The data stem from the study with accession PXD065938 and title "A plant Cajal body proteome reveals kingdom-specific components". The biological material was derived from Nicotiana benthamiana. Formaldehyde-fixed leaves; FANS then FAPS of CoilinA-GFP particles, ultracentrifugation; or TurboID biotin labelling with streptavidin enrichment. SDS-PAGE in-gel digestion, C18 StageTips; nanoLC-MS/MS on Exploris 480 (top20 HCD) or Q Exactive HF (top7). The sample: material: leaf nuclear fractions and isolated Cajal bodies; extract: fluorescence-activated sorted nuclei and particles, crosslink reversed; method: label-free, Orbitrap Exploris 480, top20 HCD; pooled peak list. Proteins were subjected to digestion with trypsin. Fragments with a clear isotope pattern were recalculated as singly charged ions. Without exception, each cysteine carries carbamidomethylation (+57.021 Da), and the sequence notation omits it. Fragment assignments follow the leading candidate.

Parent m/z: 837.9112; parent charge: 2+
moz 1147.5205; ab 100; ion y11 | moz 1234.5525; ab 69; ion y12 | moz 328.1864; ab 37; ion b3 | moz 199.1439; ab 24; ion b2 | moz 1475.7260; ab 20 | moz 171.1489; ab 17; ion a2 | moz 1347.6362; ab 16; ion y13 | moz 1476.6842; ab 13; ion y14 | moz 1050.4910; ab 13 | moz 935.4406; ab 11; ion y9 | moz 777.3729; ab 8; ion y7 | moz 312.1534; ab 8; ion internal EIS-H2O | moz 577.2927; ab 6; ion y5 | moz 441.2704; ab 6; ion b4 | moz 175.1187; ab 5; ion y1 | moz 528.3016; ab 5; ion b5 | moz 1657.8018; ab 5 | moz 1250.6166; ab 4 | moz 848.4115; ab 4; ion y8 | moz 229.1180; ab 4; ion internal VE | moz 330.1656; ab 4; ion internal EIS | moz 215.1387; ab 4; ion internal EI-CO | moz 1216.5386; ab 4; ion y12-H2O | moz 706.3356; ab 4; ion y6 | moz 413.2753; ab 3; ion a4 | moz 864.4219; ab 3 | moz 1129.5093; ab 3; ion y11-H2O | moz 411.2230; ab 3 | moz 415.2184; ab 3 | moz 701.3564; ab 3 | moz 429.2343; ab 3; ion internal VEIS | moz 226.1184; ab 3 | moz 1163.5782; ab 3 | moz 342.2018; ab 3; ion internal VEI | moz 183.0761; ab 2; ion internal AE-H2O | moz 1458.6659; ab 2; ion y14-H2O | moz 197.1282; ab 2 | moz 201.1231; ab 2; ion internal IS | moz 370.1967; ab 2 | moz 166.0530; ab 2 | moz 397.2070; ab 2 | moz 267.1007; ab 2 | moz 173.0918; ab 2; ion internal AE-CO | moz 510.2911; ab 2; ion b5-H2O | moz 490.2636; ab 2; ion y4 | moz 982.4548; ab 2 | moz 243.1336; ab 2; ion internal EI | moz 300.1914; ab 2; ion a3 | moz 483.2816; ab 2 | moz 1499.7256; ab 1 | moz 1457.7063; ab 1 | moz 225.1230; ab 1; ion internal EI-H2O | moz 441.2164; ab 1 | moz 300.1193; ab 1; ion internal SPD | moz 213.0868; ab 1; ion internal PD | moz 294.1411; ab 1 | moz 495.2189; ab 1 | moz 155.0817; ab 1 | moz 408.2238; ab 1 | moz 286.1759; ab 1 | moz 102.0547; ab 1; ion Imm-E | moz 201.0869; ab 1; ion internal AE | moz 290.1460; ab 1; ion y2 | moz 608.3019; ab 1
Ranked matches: {"VVEISPDSAAESSIDR": 0.99}
Modifications: none
Elemental formula: C69H115N19O29
Theoretical neutral mass: 1673.8108 Da
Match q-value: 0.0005
Source protein: Uncharacterized protein LOC107810183 (LOC107810183, A0A1S4BNJ8)